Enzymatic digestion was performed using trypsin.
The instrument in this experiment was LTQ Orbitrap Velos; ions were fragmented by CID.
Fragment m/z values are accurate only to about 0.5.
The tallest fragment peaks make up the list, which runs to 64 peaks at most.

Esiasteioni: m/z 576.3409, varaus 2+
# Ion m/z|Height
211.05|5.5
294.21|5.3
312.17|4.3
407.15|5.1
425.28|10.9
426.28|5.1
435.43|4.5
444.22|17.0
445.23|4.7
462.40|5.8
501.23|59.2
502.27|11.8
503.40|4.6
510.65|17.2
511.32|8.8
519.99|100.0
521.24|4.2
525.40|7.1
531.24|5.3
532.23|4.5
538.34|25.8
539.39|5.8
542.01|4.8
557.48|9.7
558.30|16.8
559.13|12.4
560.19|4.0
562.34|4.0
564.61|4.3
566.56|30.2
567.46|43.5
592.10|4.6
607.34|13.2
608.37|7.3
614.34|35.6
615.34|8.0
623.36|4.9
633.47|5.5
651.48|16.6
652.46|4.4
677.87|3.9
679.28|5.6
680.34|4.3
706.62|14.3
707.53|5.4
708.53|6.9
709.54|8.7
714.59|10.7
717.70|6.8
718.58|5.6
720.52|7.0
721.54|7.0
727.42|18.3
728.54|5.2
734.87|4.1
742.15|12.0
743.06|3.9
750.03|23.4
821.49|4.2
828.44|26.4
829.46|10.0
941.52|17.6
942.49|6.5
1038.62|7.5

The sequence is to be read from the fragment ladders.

For precursor m/z 576.3409 and charge 2+: neutral mass 1150.667 Da.

Reading from the C-terminal end, the y series starts at water plus a proton (19.018):
y 444.22: +425.20 = a stretch of undetermined residues
y 501.23: +57.01 = G
y 614.34: +113.11 = L/I
y 727.42: +113.08 = L/I
y 828.44: +101.02 = T
y 941.52: +113.08 = L/I
y 1038.62: +97.10 = P
The whole peptide (MH+) lies 113.05 above the last y ion, matching L/I

The b ions, taken from the N-terminus, build up from a proton (1.007):
b2 211.05: +210.04 = a gap that fits L/I + P (order open)
b4 425.28: +214.23 = a gap that fits D + V, or L/I + T (order open)
b5 538.34: +113.06 = L/I
b6 651.48: +113.14 = L/I
b7 708.53: +57.05 = G
From the end of the b ladder to the whole peptide (MH+, less water): 425.13 = a stretch of undetermined residues

So far the sequence reads LPLTLLG<gap 425.20>, with masses in place of the unread parts. Leu and Ile weigh the same, so both are written L.

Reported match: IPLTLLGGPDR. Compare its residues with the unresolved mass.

The gap of 425.20 is GPDR, calculated 425.202.
The whole peptide comes to 1150.671 Da, against 1150.667 measured.

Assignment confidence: secure
Peaks accounted for: 211.05 b2; 425.28 b4; 444.22 y4; 445.23 y4 13C; 501.23 y5; 502.27 y5 13C; 519.99 y10++; 538.34 b5; 539.39 b5 13C; 567.46 prec-H2O++; 614.34 y6; 615.34 y6 13C; 633.47 b6-H2O; 651.48 b6; 652.46 b6 13C; 708.53 b7; 727.42 y7; 728.54 y7 13C; 828.44 y8; 829.46 y8 13C; 941.52 y9; 942.49 y9 13C; 1038.62 y10